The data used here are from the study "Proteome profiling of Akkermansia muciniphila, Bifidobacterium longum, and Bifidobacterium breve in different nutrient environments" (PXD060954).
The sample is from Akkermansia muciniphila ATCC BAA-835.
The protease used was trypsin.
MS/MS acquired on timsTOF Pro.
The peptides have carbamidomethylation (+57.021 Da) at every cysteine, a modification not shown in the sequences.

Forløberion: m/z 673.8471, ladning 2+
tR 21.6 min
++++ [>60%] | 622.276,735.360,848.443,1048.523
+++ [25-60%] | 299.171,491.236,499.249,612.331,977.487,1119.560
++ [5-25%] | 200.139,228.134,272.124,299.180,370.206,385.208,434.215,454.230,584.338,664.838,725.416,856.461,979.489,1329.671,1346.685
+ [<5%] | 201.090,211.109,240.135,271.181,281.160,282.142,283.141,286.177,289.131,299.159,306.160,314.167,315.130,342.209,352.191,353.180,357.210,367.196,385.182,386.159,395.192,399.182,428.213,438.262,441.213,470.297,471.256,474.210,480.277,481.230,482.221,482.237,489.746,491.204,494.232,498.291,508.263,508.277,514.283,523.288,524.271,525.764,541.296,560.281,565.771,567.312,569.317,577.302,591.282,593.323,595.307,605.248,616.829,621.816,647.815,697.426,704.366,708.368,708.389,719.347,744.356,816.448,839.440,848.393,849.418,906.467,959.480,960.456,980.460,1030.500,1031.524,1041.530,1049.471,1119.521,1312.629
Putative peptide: NLAAEIIMGQMR 99%
Theoretical neutral mass: 1345.6846 Da | Precursor mass error: -3.7 ppm | Bonds covered: 10 of 11 | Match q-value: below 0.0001 | Protein match: Band 7 protein (Amuc_0578, B2UPD8) | Protein positions: 122-133 | Taxon: Akkermansia muciniphila | Residues the ladder does not order: M11-R12
Peak identities: 200.139: a2, 211.109: b2-NH3, 228.134: b2, 272.124: int. AAE, 281.160: b3-H2O, 282.142: b3-NH3, 289.131: y2-NH3, 299.171: b3, 306.160: y2, 314.167: int. AEI, 342.209: a4, 353.180: b4-NH3, 370.206: b4, 385.208: int. LAAE, 434.215: y3, 471.256: a5, 474.210: y4-NH3, 482.221: b5-NH3, 491.236: y4, 499.249: b5, 560.281: y10++, 584.338: a6, 595.307: b6-NH3, 605.248: y5-NH3, 612.331: b6, 616.829: y11++, 622.276: y5, 664.838: parent-H2O++, 697.426: a7, 708.389: b7-NH3, 725.416: b7, 735.360: y6, 848.443: y7, 856.461: b8, 959.480: y8-H2O, 960.456: y8-NH3, 977.487: y8, 1041.530: b10, 1048.523: y9, 1119.560: y10, 1346.685: parent